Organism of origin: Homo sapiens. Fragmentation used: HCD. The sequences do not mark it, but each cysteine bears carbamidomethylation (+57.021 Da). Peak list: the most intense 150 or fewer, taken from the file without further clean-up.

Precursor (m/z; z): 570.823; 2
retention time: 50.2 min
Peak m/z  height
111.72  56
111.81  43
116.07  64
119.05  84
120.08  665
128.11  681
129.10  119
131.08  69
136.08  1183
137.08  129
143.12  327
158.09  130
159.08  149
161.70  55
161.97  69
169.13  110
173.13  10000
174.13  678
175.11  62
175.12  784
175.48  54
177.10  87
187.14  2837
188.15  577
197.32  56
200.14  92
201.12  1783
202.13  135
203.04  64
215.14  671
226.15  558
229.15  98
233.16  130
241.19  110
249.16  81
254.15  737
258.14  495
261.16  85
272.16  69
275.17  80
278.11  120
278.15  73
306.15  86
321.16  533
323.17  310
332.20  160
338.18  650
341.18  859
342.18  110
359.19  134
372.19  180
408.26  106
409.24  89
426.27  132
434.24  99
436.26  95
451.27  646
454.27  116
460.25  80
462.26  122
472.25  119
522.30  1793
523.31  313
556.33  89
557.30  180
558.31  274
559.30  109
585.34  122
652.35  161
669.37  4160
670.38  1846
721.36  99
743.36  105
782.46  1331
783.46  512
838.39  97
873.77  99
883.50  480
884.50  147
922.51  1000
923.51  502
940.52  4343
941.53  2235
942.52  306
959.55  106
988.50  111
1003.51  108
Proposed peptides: {"SIGTIFAIYR": "very strong"}
Mods: none
Chemical formula: C54H85N13O14
Species: Homo sapiens
Precursor neutral mass: 1139.631 Da
Residues the ladder does not order: S1-I2
Fragment annotation: 173.13 a2; 940.52 y8; 669.37 y5; 187.14 int(TI-CO); 941.53 y8 13C; 670.38 y5 13C; 522.30 y4; 201.12 b2; 782.46 y6; 136.08 Y immonium; 922.51 y8-H2O; 341.18 b4-H2O; 175.12 y1; 174.13 a2 13C; 215.14 int(TI); 120.08 F immonium; 338.18 y2; 451.27 y3; 188.15 int(TI-CO) 13C; 321.16 y2-NH3; 783.46 y6 13C; 923.51 y8-H2O 13C; 258.14 b3; 883.50 y7; 523.31 y4 13C; 942.52 y8 13C2; 652.35 y5-NH3; 332.20 int(IFA); 159.08 int(GT); 884.50 y7 13C; 202.13 b2 13C; 359.19 b4; 158.09 y1-NH3; 233.16 int(IF-CO); 137.08 Y immonium 13C; 454.27 b5-H2O; 342.18 b4-H2O 13C; 434.24 y3-NH3; 261.16 int(IF); 131.08 int(GT-CO)